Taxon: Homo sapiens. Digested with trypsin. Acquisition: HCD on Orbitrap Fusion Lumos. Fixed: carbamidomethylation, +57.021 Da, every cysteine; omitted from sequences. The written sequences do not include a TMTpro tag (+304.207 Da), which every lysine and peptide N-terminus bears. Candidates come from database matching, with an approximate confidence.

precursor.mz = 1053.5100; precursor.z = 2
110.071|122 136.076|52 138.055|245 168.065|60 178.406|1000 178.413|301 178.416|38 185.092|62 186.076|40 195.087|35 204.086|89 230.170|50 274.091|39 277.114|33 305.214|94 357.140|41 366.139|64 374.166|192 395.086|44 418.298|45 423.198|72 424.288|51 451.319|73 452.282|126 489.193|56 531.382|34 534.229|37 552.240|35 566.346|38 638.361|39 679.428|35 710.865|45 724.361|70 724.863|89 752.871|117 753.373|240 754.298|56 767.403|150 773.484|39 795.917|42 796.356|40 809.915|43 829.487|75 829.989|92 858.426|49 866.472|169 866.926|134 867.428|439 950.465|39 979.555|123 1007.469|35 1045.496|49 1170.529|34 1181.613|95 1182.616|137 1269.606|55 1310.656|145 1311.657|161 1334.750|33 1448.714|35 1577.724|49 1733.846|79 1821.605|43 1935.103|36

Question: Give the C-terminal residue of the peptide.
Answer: Residue: asparagine (N).

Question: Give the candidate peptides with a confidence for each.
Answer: FWEVISDEHGIDPSGN (high)

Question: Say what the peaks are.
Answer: 374.166 y4+, 866.472 b4+, 1311.657 b8+ iso1, 767.403 b3+, 1310.656 b8+, 1182.616 b7+ iso1, 866.926 b12++, 452.282 b1+, 979.555 b5+, 110.071 imm. H, 752.871 b10++, 1181.613 b7+, 305.214 tag ion, 724.863 b9++ iso1, 423.198 internal-HGID, 724.361 b9++, 489.193 y5+, 424.288 a1+, 357.140 y4-NH3+, 796.356 y8+, 638.361 b2+, 277.114 y3+